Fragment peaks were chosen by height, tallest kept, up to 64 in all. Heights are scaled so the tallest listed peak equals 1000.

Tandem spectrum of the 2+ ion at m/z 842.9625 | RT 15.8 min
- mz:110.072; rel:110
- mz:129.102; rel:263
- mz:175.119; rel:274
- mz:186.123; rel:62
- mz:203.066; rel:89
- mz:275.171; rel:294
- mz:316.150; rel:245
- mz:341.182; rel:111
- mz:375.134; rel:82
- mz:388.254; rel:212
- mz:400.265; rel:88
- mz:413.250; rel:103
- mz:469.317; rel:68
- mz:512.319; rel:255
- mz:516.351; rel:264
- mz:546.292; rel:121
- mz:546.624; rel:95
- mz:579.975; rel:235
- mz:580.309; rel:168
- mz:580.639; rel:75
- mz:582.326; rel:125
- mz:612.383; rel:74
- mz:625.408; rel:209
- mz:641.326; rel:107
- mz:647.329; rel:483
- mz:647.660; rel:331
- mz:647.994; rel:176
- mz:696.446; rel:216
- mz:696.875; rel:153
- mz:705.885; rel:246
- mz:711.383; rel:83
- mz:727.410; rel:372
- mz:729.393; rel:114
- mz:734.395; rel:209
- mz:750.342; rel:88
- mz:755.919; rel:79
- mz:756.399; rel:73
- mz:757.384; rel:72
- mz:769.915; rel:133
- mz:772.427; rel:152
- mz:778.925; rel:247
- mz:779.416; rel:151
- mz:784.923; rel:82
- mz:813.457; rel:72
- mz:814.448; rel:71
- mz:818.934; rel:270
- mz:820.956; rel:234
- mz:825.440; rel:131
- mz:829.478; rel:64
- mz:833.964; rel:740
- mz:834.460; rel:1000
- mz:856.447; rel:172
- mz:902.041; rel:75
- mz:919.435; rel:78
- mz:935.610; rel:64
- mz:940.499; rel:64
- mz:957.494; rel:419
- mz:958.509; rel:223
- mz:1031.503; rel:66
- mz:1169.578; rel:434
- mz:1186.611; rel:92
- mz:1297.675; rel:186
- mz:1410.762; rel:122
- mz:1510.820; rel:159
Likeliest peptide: GVRVTVDETPDKIGAK 99%
Modifications: none
Theoretical neutral mass: 1683.9155 Da
Mass error: -3.0 ppm
Explained intensity: 55%
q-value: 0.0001
Protein: Threonine--tRNA ligase (thrS, B2UMJ4)
Residues: 555-570
Protein's organism: Akkermansia muciniphila
Peak annotations: 129.102 = a2 | 275.171 = y3 | 316.150 = int TVD | 341.182 = int PDK | 388.254 = y4 | 516.351 = y5 | 582.326 = int PDKIGA | 612.383 = b6 | 696.875 = b13-H2O^2+ | 705.885 = b13^2+ | 727.410 = b7 | 734.395 = b14^2+ | 755.919 = y14-H2O^2+ | 756.399 = y14-NH3^2+ | 769.915 = b15^2+ | 814.448 = y15^2+ | 829.478 = y8 | 833.964 = precursor-H2O^2+ | 834.460 = precursor-NH3^2+ | 856.447 = b8 | 940.499 = y9-H2O | 957.494 = b9 | 958.509 = y9 | 1169.578 = b11 | 1297.675 = b12 | 1410.762 = b13 | 1510.820 = y14-H2O

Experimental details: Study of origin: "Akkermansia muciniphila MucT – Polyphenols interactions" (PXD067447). Taxonomy: Akkermansia muciniphila ATCC BAA-835. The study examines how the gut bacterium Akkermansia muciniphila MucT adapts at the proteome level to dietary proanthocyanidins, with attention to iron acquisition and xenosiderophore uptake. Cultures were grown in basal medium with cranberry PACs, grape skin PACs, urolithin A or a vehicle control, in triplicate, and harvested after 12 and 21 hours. Sample details: strain: MucT (ATCC BAA-835); material: cells; medium: basal medium; treatment: vehicle control; time: 12 h. The protease here was trypsin. The peptide ions were fragmented by HCD; the mass spectrometer was Orbitrap Exploris 480.